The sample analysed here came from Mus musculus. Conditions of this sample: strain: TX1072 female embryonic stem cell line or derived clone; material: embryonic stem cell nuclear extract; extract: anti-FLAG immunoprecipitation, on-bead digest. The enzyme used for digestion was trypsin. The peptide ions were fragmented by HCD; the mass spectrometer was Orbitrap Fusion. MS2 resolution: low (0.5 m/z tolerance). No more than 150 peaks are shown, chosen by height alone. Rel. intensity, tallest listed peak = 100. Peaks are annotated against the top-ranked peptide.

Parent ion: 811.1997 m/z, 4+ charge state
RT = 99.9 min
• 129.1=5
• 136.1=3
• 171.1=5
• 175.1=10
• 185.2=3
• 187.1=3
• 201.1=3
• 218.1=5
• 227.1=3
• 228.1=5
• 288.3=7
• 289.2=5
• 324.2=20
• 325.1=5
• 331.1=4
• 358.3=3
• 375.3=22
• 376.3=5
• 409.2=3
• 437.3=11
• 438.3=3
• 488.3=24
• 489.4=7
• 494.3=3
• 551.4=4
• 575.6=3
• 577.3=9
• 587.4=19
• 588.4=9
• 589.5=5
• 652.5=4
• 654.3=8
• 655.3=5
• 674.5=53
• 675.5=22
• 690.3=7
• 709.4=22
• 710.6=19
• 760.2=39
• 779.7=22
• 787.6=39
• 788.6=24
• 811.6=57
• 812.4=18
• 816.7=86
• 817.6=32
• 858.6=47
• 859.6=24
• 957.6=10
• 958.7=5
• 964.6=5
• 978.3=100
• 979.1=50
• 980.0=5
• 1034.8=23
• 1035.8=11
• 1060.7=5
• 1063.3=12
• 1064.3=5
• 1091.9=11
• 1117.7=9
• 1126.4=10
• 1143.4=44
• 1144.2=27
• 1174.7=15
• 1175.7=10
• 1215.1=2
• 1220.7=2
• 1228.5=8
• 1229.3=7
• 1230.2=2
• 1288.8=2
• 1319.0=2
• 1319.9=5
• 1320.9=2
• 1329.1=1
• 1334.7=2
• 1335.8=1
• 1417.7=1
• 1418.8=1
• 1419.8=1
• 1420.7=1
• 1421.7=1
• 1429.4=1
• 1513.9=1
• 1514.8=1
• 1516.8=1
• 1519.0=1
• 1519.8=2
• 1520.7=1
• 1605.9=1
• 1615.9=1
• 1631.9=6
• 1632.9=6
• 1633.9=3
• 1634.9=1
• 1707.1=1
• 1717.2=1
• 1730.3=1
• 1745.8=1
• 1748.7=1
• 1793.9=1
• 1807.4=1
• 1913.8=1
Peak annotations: [(175.1, "y1"), (187.1, "a2"), (288.3, "y2"), (358.3, "y3-NH3"), (375.3, "y3"), (376.3, "y3 M+1"), (488.3, "y4"), (489.4, "y4 M+1"), (577.3, "b15+++"), (587.4, "y5"), (588.4, "y5 M+1"), (674.5, "y6"), (675.5, "y6 M+1"), (760.2, "b13++"), (787.6, "y7"), (788.6, "y7 M+1"), (816.7, "b14++"), (858.6, "y8"), (859.6, "y8 M+1"), (957.6, "y9"), (958.7, "y9 M+1"), (978.3, "b17++"), (1034.8, "b18++"), (1060.7, "y10"), (1063.3, "b19++"), (1091.9, "b20++"), (1117.7, "y11"), (1143.4, "b21++"), (1174.7, "y12"), (1175.7, "y12 M+1"), (1228.5, "b23++ or y23-NH3++"), (1419.8, "b12"), (1420.7, "b12 M+1"), (1513.9, "y15"), (1514.8, "y15 M+1"), (1631.9, "b14"), (1632.9, "b14 M+1")]
Matches:
* LTNLNVDRNHLEVLPPEIGGCVALSVLSLR (confidence 0.99)
Molecular formula: C142H241N41O43S
Error: +1.4 ppm
Share of listed intensity explained: 62%
Backbone bonds with an ion: 17 of 29
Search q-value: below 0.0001
Protein's organism: Mus musculus
Residues the ladder does not order: L1-E12, P16-E17